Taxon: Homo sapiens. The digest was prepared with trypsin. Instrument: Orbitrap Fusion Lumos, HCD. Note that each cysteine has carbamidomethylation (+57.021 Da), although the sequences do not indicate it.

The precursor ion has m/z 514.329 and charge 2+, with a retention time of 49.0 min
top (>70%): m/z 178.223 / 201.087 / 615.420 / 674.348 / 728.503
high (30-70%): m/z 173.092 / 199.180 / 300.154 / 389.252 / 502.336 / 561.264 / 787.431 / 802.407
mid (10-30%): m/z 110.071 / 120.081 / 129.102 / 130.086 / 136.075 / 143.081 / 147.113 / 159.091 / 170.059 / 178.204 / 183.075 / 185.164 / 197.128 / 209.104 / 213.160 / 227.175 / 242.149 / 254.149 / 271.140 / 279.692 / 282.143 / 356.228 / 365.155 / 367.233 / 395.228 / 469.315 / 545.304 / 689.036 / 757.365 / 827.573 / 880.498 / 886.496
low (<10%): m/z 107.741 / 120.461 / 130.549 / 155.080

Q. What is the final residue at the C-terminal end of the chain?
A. Residue: lysine (K).

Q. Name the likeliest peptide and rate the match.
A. EAVLLLK(+114.04)K - 0.99

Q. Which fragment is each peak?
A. 615.420 = y4, 728.503 = y5, 201.087 = b2, 502.336 = y3, 173.092 = a2, 389.252 = y2, 300.154 = b3, 199.180 = internal-LL-CO, 129.102 = y1-H2O, 147.113 = y1, 827.573 = y6, 227.175 = internal-LL, 469.315 = internal-LLK(+114.04), 185.164 = internal-VL-CO, 395.228 = b4-H2O, 356.228 = internal-LK(+114.04), 213.160 = internal-VL, 130.086 = y1-NH3, 282.143 = b3-H2O, 183.075 = b2-H2O

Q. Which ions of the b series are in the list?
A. b2 and b3.

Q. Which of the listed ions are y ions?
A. y1, y2, y3, y4, y5 and y6.

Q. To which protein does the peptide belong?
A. Large ribosomal subunit protein uL4 (RPL4, P36578), residues 166 to 173.

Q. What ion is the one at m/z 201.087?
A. m/z 201.087 is b2: the first 2 residues (EA), charge 1+.